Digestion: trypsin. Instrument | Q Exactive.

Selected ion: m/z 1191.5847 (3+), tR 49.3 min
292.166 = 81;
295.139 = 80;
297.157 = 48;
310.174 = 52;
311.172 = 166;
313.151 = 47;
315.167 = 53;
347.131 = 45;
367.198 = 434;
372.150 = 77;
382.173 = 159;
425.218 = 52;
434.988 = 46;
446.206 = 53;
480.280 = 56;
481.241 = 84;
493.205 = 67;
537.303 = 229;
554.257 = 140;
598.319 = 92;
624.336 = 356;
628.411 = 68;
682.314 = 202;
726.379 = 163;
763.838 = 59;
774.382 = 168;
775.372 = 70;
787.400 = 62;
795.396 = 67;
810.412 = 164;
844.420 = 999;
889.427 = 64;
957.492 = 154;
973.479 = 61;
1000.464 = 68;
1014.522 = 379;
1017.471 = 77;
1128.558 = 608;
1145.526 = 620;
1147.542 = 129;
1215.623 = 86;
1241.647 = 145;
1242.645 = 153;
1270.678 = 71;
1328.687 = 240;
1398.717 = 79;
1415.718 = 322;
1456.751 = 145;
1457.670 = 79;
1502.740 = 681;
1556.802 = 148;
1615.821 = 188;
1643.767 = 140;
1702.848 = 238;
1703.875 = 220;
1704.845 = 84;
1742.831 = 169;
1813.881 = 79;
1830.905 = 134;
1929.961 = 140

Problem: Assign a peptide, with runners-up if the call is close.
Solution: GDYKPNVNEQPGSASVVQSISSSLNGIGYSGIGYK
Certainty: firm

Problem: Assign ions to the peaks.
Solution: y2+ = 310.17; y3+ = 367.20; y4+ = 480.28; y5+ = 537.30; y6+ = 624.34; y7+ = 787.40; y8+ = 844.42; y9+ = 957.49; y10+ = 1014.52; y11+ = 1128.56; y12+ = 1241.65; y13+ = 1328.69; y14+ = 1415.72; y15+ = 1502.74; y16+ = 1615.82; y17+ = 1702.85; y18+ = 1830.91; y19+ = 1929.96; b7+ = 774.38; b9+ = 1017.47; b10+ = 1145.53; b14+ = 1457.67; b16+ = 1643.77; b17+ = 1742.83; y2-H2O+ = 292.17; y14-NH3+ = 1398.72; y18-NH3+ = 1813.88; b4-H2O+ = 446.21; b15-H2O++ = 763.84; b34-H2O++ = 1704.85; int. VQS-H2O = 297.16; int. PNV = 311.17; int. PGSA = 313.15; int. VQS = 315.17; int. NEQ = 372.15; int. PNVNE = 554.26; int. PNVNEQ = 682.31; y12+ 13C = 1242.65

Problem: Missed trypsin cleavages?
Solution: No, none.